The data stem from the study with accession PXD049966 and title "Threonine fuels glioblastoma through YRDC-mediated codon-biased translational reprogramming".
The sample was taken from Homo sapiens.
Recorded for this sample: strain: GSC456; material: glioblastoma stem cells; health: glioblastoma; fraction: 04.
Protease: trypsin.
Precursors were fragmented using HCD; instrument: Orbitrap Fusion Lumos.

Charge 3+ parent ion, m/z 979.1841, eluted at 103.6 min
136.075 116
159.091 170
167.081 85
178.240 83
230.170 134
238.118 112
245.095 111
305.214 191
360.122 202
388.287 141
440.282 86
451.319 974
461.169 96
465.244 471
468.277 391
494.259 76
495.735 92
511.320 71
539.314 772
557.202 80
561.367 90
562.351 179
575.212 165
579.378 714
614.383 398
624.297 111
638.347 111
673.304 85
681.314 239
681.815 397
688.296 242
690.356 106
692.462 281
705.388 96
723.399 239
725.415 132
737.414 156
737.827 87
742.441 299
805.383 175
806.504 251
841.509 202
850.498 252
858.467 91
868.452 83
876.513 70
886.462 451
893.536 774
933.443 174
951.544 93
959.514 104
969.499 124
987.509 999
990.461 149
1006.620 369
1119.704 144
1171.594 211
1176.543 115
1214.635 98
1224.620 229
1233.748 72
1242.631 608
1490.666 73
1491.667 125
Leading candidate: [TMTpro]-YAPSYTPSAPM[Oxidation]DTNLLSNIQK[TMTpro] (99%)
Error: +0.4 ppm
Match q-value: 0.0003
Protein: Vacuolar protein sorting-associated protein 51 homolog (VPS51, Q9UID3)
Taxon: Homo sapiens
Observed mass: 2934.530 Da
Residues whose order the peaks leave open: P3-S4, P7-S8, P10-M11, D12-T13
Identified fragments:
immonium Y	136.075
internal PM[Oxidation]	245.095
tag ion	305.214
internal PM[Oxidation]D	360.122
a1	440.282
y1	451.319
internal PM[Oxidation]DT	461.169
b1	468.277
a2	511.320
b2	539.314
y2-H2O	561.367
y2-NH3	562.351
internal PM[Oxidation]DTN	575.212
y2	579.378
internal PM[Oxidation]DTNL	688.296
y3	692.462
b4-H2O	705.388
b4	723.399
y10^2	725.415
y4	806.504
a5	858.467
b5-H2O	868.452
y5-NH3	876.513
b5	886.462
y5	893.536
a6	959.514
b6-H2O	969.499
b6	987.509
y6	1006.620
y7	1119.704
b8	1171.594
a9	1214.635
b9-H2O	1224.620
y8	1233.748
b9	1242.631
Likely co-fragmented peptide: [TMTpro]-C[Carbamidomethyl]PQDQGWNAEITLQM[Oxidation]VQYK[TMTpro], charge 3, m/z 978.50; its peaks: y2 614.383, b3 690.356, y3 742.441, b4 805.383, y4 841.509, b5 933.443, b6 990.461, b7 1176.543, b10 1490.666